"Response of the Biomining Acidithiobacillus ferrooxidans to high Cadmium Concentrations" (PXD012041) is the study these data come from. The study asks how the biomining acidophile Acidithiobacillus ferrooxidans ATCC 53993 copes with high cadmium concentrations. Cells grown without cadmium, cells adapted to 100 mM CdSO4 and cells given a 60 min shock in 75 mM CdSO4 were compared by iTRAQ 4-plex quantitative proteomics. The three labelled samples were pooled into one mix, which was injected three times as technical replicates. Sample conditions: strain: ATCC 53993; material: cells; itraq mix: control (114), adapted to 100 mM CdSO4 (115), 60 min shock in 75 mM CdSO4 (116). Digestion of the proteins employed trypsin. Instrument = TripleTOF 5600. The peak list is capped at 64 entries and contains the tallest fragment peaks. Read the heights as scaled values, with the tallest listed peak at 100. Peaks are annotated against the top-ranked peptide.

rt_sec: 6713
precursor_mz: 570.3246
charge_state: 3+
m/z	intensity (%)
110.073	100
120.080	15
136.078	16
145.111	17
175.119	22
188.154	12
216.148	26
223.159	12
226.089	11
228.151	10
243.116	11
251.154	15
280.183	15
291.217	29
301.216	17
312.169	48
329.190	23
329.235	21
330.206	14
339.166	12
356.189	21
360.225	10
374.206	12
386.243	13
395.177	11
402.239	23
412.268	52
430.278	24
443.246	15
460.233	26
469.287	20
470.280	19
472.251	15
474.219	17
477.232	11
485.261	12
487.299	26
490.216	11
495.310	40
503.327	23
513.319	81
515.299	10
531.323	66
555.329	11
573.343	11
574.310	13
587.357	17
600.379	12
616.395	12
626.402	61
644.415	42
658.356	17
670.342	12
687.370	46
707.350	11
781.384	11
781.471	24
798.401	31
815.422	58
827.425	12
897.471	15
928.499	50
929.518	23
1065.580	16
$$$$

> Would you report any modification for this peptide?
Yes, modified as follows: an iTRAQ 4-plex tag on the N-terminus.

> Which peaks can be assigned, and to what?
y1 +R	175.119
y3 +PG	329.190
y4 +M	460.233
y6 +NL	687.370
y7 +Q	815.422
y8 +L	928.499
y9 +H	1065.580
b1 +[+144.1021]-A	216.148
b2 +L	329.235
b3 +T	430.278
b4 +T	531.323
b5 +L	644.415
b6 +H	781.471
y3-NH3	312.169
y6-NH3	670.342
y7-NH3	798.401
b3-H2O	412.268
b4-H2O	513.319
b5-H2O	626.402
a1	188.154
Imm-H	110.073
tag ion	145.111

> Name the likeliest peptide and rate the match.
1. [+144.1021]-ALTTLHLQNLMPGR (0.99)

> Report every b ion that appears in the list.
b1, b2, b3, b4, b5 and b6.

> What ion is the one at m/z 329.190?
At m/z 329.190 the ion is y3, which denotes the last 3 residues (PGR), charge 1+.

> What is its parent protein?
Phosphoserine phosphatase (serB, A0A2W1KL98), residues 99 to 112.

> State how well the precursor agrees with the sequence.
The calculated m/z equals 570.3265; accordingly, the error equals -3.3 ppm.